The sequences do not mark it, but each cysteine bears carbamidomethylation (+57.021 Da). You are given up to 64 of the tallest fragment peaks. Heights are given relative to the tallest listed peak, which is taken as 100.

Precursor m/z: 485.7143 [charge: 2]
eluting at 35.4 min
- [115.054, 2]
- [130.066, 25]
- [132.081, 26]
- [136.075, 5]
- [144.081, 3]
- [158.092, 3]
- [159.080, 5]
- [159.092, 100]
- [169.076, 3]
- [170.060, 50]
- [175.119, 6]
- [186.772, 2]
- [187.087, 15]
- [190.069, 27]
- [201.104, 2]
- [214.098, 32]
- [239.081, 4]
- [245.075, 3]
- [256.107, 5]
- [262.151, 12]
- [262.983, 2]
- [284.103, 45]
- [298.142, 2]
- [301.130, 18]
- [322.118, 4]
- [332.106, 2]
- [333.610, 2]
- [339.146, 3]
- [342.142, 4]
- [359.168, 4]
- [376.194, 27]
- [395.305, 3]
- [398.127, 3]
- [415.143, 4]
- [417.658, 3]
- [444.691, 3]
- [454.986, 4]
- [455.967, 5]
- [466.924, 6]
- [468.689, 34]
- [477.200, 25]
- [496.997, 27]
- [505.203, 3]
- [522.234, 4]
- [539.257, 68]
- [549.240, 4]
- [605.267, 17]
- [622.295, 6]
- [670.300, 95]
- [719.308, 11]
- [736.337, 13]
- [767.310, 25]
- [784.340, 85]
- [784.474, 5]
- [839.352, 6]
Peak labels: {"y1": 175.119, "y2": 262.151, "y3": 376.194, "y4": 539.257, "y5": 670.300, "y6": 784.340, "b2": 301.130, "y1-NH3": 158.092, "y3-NH3": 359.168, "y4-NH3": 522.234, "y6-NH3": 767.310, "b2-NH3": 284.103, "b3-NH3": 415.143, "parent-NH3²⁺": 477.200, "immonium Y": 136.075, "immonium W": 159.092}
What it could be:
- WNMYNSR: confident, 99%
Calculated mass: 969.4127 Da; Intensity explained: 58%; From protein: Protein NDRG4 (NDRG4, Q9ULP0); Organism: Homo sapiens; Precursor neutral mass: 969.414 Da

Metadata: Organism: Homo sapiens. Peptide fragmentation: HCD.